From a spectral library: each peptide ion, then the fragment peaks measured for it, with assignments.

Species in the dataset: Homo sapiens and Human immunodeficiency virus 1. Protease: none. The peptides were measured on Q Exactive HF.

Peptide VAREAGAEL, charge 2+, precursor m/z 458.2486
70.065 114
72.081 350 imm(V)
74.060 35
84.045 121 imm(E-H2O)
84.081 107
86.097 999 imm(L/I)
101.071 24 int. AG-CO
102.055 317 imm(E)
104.071 18
110.072 103
115.087 20
120.081 48
129.066 38 int. AG
129.102 117
130.050 34
132.102 812 y1
136.076 32
143.118 43 a2
146.060 17
155.118 15
157.134 17
171.113 31 b2
173.092 20 int. EA-CO
173.128 61
197.128 113
201.087 53 int. EA
201.123 44
219.134 201
225.123 19
243.134 370 y2-H2O
253.093 20
258.108 18 int. EAG
261.145 28 y2
309.155 15
322.188 26
327.214 24 b3
378.703 15
437.215 24
456.256 27 b4
499.299 14 a5
514.298 38
527.294 69 b5
538.262 20
556.284 68
556.319 21 a6
565.236 24
584.315 123 b6
595.283 26
614.289 17
627.357 219 a7
655.352 374 b7
678.320 42
685.326 44
694.315 16
696.331 25
719.346 15
737.357 14
747.343 34
756.399 57 a8
765.352 51
784.394 249 b8
852.421 22
878.436 25
897.477 28
Assignment confidence: 95%
Runners-up: LGREQAEL, probability 5%

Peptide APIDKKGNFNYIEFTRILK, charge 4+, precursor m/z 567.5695
156.077 28
157.134 31
159.092 41
165.055 94
166.086 94
169.097 78 b2
171.113 37
173.092 27
173.128 39
182.081 178
183.113 29
183.149 81
184.073 52
185.092 26
187.090 43
187.144 326 y3++
201.123 41 int. ID-CO
203.139 34
215.139 152
216.135 30
226.155 64
229.118 25 int. ID
249.160 35
263.139 126
281.150 34
283.129 33
329.149 76
350.217 62
471.267 117
561.306 32
630.429 40 y5
689.420 36
694.719 31
731.299 48
737.353 38
777.498 154 y6
787.434 36
804.363 43
804.445 25
805.448 69
812.412 57
852.566 42
872.432 33
906.540 211 y7
917.529 54
918.427 39
918.532 269
951.429 33
1015.630 26
1019.623 62 y8
1048.519 51
1080.545 38
1132.709 78
1133.615 410
1134.676 164
1177.600 59
1248.635 67 b11
1614.866 98 y13
1680.900 242
1742.958 124 y14
1871.054 123 y15
1986.078 181 y16
2099.161 196 y17
2196.213 999 y18
Assignment confidence: 99%

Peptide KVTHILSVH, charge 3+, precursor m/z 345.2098
72.080 59 imm(V)
84.081 963 imm(K-NH3)
86.096 999 imm(L/I)
104.070 57
110.071 534 imm(H)
120.081 41
122.081 25
129.102 149
136.075 28
156.076 968 y1
157.035 31
173.128 40 int. VT-CO
183.149 61
187.960 46
189.955 78
195.087 28
199.180 69 int. IL-CO
201.123 40 int. VT
211.119 56 int. TH-CO
211.143 23 b2-NH3
223.155 30 int. HI-CO
227.175 31 int. IL
239.113 121 int. TH
251.150 36 int. HI
255.144 116 y2
266.931 97
283.942 32
302.019 63
320.171 44 int. VTH-H2O
326.947 33
338.182 63 int. VTH
342.176 210 y3
348.166 32
352.197 37 int. THI
366.176 104
403.244 24
405.223 26
421.255 366
431.239 38
437.250 49 y4-H2O
438.281 80 a4
449.250 324 b4-NH3
451.266 29 int. VTHI
455.260 330 y4
466.277 257 b4
467.346 94
532.323 24
532.879 39
534.338 29
562.334 71 b5-NH3
568.344 115 y5
633.370 23
647.481 43
672.476 107
675.417 34 b6-NH3
689.502 299
705.403 483 y6
744.439 103
762.447 62 b7-NH3
806.450 220 y7
887.507 29 y8-H2O
905.518 178 y8
1016.585 469
1033.615 64 prec
Assignment confidence: 99%